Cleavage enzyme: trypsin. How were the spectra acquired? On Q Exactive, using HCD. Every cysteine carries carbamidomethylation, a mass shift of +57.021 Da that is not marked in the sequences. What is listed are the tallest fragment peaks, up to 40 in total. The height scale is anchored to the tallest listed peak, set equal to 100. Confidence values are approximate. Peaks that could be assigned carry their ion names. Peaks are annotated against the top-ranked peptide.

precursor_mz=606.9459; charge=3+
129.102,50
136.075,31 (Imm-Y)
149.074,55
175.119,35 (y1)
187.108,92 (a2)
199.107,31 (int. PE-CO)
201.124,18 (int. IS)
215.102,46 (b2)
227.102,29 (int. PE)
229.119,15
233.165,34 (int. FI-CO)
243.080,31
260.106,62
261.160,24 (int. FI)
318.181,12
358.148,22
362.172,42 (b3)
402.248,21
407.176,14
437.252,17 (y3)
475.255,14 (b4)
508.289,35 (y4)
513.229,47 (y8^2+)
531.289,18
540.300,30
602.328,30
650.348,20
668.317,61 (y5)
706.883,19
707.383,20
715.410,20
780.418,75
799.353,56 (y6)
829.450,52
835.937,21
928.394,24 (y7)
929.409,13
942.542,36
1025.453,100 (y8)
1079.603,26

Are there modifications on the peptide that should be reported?
No, none to report.

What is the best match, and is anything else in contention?
1. DVFISTMPEMCAYVR (99%)
Probably mixed in: MQFLGYHLNIAEVGAR [z=3] - b2 260.11, y4 402.25, b3 407.18, y5 531.29, y6 602.33, y7 715.41, y8 829.45, y9 942.54